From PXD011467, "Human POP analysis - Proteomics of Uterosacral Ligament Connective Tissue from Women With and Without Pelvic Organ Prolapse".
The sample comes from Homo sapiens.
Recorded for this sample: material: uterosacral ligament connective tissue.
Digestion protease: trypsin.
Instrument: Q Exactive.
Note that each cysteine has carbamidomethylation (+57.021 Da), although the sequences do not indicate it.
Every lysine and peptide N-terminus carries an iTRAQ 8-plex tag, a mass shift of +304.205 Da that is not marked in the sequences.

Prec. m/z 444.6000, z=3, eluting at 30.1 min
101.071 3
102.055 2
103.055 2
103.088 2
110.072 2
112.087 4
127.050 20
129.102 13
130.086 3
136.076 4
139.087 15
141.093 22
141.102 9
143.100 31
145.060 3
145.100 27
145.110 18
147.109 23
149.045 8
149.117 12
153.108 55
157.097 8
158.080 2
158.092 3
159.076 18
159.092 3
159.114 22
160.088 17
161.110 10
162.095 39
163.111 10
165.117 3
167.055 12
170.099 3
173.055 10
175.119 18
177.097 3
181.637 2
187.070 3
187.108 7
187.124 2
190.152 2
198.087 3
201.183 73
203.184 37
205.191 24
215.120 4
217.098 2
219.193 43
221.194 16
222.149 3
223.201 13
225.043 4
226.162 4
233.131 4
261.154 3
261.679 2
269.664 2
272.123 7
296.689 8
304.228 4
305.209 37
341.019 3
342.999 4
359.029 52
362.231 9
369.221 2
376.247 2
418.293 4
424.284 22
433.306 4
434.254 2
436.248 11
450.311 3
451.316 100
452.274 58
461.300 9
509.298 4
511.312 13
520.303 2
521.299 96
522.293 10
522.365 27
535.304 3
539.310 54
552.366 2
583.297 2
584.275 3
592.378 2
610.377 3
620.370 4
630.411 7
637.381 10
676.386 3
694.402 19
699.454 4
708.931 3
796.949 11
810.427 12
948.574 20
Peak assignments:
  226.162 y1^2
  261.679 y2^2
  272.123 internal VGD
  305.209 whole tag
  424.284 a1
  433.306 y1-H2O
  451.316 y1
  452.274 b1
  511.312 a2
  521.299 b2-H2O
  539.310 b2
  610.377 a3
  620.370 b3-H2O
  637.381 y3
  676.386 y4-H2O
  694.402 y4
  810.427 b5
Suggested sequence: FSVGDAK
Confidence: 90%
Modified residues: only the fixed ones; Chemical formula: C46[13C]14H98N14[15N]2O17; Monoisotopic mass: 1330.7706 Da; Bond coverage: 6 of 6; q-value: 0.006; Taxon: Homo sapiens